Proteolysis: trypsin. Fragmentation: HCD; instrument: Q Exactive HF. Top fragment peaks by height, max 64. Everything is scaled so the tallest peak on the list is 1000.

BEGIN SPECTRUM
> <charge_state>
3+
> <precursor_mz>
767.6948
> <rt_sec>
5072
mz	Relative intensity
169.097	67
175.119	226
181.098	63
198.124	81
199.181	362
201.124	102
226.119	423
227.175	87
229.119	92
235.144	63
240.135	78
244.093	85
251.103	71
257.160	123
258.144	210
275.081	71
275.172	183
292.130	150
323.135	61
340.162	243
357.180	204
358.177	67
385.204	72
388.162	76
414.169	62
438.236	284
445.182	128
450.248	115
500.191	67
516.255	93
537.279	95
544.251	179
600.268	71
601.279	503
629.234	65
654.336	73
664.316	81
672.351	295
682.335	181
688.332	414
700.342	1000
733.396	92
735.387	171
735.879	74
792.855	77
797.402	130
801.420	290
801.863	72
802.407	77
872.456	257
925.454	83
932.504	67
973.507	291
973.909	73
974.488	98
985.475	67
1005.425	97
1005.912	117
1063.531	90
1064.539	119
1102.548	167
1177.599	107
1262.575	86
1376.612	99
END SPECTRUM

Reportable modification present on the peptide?
Yes, the peptide carries carbamidomethylation on C11.

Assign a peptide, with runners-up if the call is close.
YSHGVGVPQNC[Carbamidomethyl]ETALSYYQK
Conf.: 0.99
Close rivals: none found

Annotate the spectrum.
b7 (700.342), b6 (601.279), PQ internal (226.119), y5 (688.332), a7 (672.351), y8 (973.507), y6 (801.420), y3 (438.236), y7 (872.456), PQN internal (340.162), y2-NH3 (258.144), y2 (275.172), b7-H2O (682.335), b5 (544.251), y9 (1102.548), b6-H2O(2+) (292.130), b8 (797.402), b4 (445.182), y2-H2O (257.160), LS internal (201.124), y11 (1376.612), b18-NH3(2+) (1005.425), a5 (516.255), y10 (1262.575), b9 (925.454), PQ-CO internal (198.124), y13-NH3(2+) (792.855), b3 (388.162), b11(2+) (600.268), b2 (251.103), NC[Carbamidomethyl] internal (275.081), PQNC[Carbamidomethyl] internal (500.191), PQNC[Carbamidomethyl]E internal (629.234), SYY internal (414.169)

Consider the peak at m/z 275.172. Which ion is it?
It is y2 at m/z 275.172: the last 2 residues (QK), charge 1+.

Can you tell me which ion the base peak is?
You are looking at b7 at m/z 700.342, which corresponds to the first 7 residues (YSHGVGV), charge 1+.

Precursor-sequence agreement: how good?
That is an error of +4.1 ppm, since the calculated m/z is 767.6917.